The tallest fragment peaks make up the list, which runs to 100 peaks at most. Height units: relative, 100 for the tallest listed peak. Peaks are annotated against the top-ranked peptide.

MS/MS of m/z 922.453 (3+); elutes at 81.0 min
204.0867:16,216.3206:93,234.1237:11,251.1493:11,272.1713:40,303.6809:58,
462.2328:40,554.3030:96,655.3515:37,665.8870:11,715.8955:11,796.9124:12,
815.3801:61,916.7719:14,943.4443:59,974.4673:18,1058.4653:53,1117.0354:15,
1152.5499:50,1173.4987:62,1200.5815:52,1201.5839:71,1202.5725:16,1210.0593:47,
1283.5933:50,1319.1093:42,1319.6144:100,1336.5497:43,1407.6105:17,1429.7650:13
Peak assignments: 272.1713 is y(2) +PR; 554.3030 is y(5) +PAN; 655.3515 is y(6) +T; 815.3801 is y(7) +C(cam); 943.4443 is y(8) +Q; 1058.4653 is y(9) +D; 1173.4987 is y(10) +D; 1336.5497 is y(11) +Y; 1407.6105 is y(12) +A; 974.4673 is y(17)++; 1117.0354 is y(20)++ +AVD; 1152.5499 is y(21)++ +A; 1210.0593 is y(22)++ +D; 1283.5933 is y(23)++ +F; 1319.1093 is y(24)++ +A; 462.2328 is b(4); 1429.7650 is b(14); 796.9124 is b(15)++ +Y; 916.7719 is precursor-NH3+++; 1319.6144 is y(24)++ iso1
Leading candidate: KAFDAAVDRLASLAYDDQC(cam)TPANPR
Certainty: 99%
Molecular formula: C118H185N35O40S; Monoisotopic mass: 2764.3239 Da; Share of listed intensity explained: 71%; Bonds covered: 15 of 24; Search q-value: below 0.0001; Protein match: Aldehyde-alcohol dehydrogenase (adhE, A0AAX1K2M4); Position in protein: 850-874; Species: Streptococcus mutans; Residues the ladder does not order: A6-D8, R9-L13, P21-N23, P24-R25

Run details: Taxonomy: Streptococcus mutans serotype C. Conditions of this sample: material: cytoplasmic membrane; medium: Terleckyj defined medium; genotype: wild type. The protein sample was treated with trypsin for digestion. Instrument: Q Exactive HF.